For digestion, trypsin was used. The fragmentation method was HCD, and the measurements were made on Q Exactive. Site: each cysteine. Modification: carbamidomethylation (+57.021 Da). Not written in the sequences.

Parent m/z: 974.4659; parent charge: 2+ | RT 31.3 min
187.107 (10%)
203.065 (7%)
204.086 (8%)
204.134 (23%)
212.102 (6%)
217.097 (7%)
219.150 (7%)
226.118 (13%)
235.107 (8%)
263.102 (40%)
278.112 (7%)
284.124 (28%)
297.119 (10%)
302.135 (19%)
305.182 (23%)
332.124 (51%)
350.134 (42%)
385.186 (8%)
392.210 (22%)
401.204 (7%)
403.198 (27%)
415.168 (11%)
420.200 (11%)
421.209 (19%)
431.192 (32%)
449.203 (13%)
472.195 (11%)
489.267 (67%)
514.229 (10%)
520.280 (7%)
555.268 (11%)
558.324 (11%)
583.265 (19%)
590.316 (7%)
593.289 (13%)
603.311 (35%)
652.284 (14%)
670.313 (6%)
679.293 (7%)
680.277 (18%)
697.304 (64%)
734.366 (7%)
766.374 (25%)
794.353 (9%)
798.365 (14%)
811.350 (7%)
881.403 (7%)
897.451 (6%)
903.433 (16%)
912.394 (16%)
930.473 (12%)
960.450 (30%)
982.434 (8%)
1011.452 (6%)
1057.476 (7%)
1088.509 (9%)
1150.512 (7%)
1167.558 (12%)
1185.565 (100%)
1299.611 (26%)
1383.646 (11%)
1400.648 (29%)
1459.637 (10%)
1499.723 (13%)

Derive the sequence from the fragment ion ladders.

Precursor at m/z 974.4659 and 2+, hence neutral mass 1946.917 Da.

With water plus a proton (19.018) as the starting point, the y ladder from the C-terminus reads:
y2 204.134: +185.116 = a gap consistent with G + K
y3 305.182: +101.048 = T
y4 392.210: +87.028 = S
y5 489.267: +97.057 = P
y6 603.311: +114.044 = N
y7 766.374: +163.063 = Y
y8 903.433: +137.059 = H
y9 960.450: +57.017 = G
y10 1088.509: +128.059 = Q
y11 1185.565: +97.056 = P
y12 1299.611: +114.046 = N
y13 1400.648: +101.037 = T
y14 1499.723: +99.075 = V
MH+ exceeds the last y ion by 448.20, corresponding to a stretch that the mass alone does not identify

The b series goes from the N-terminus, and its starting value is a proton (1.007):
b2 263.102: +262.095 = a gap consistent with D + F, or M + M
b3 350.134: +87.032 = S
b4 449.203: +99.069 = V

What the steps support is [gap 262.095]SVVTNPQGHYNPST[gap 185.116]; they leave the rest open.

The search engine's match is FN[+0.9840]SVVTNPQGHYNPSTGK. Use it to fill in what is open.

Gap 262.095 -> FN[+0.9840] (262.095)
Gap 185.116 -> GK (185.116)
Whole peptide: calculated 1946.912 Da, measured 1946.917.

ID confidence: very likely, 95%
Peak assignments:
- 204.134: y2
- 305.182: y3
- 392.210: y4
- 489.267: y5
- 603.311: y6
- 766.374: y7
- 903.433: y8
- 960.450: y9
- 1088.509: y10
- 1185.565: y11
- 593.289: y11²⁺
- 1299.611: y12
- 1400.648: y13
- 1499.723: y14
- 263.102: b2
- 350.134: b3
- 449.203: b4
- 187.107: y2-NH3
- 1167.558: y11-H2O
- 332.124: b3-H2O
- 431.192: b4-H2O
- 583.265: b11-NH3²⁺
- 235.107: a2
- 421.209: a4
- 203.065: N[+0.9840]S internal
- 212.102: NP internal
- 226.118: PQ internal
- 278.112: YN internal
- 284.124: N[+0.9840]SV-H2O internal
- 302.135: N[+0.9840]SV internal
- 401.204: N[+0.9840]SVV internal
- 420.200: PQGH internal
- 472.195: GHYN internal
- 697.304: PQGHYN internal